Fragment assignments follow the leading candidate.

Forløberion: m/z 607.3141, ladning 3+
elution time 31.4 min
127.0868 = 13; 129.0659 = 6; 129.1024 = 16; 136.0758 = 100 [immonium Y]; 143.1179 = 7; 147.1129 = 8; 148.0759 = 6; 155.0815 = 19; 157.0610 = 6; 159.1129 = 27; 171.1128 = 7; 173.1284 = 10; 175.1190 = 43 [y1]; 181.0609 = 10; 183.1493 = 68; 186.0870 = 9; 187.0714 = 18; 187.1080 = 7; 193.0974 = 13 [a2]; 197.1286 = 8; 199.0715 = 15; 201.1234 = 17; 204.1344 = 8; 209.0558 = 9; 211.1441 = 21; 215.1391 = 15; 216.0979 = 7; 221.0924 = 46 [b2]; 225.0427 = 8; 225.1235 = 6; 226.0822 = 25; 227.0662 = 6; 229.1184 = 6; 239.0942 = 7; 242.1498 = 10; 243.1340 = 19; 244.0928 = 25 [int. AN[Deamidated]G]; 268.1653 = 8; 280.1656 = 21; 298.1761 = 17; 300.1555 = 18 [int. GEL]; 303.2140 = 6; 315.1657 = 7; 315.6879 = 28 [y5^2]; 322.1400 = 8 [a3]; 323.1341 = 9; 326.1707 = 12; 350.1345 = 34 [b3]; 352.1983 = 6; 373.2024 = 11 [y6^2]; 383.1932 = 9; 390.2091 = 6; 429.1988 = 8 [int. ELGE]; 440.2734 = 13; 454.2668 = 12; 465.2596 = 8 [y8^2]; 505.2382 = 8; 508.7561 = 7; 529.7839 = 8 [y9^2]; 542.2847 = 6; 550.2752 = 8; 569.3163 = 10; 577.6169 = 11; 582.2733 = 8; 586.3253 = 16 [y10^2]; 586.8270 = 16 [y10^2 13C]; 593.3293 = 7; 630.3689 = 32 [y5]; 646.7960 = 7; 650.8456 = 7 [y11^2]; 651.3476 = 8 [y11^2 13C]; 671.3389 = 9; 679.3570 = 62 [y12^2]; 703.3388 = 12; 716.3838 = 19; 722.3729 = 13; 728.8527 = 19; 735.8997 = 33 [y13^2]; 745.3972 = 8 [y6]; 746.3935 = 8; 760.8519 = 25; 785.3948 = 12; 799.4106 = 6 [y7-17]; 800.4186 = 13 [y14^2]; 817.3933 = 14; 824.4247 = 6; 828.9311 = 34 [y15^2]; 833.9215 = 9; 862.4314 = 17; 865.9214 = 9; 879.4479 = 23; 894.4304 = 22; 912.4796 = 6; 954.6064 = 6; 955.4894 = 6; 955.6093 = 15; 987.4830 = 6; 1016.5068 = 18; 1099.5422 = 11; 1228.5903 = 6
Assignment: YGELGEIELAN[Deamidated]GEIRR, 99%
Modified residues: deamidation on N11 | Molecular formula: C78H126N22O28 | Theoretical neutral mass: 1818.9112 Da | Error: +5.1 ppm | Explained intensity: 39% | Backbone bonds with an ion: 11 of 15 | From protein: V-type ATP synthase beta chain (atpB, A3DHP1) | Protein's organism: Acetivibrio thermocellus | Neutral mass: 1818.920 Da

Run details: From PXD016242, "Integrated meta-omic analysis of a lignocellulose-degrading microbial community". Sample conditions: organism: SEM1b microbial consortium (Ruminiclostridium thermocellum, Coprothermobacter proteolyticus, Methanothermobacter thermautotrophicus and others); material: cells from culture; medium: spruce cellulose medium; time: 38 h. Proteolysis was carried out with trypsin. MS2 spectra: HCD, acquired on Q Exactive.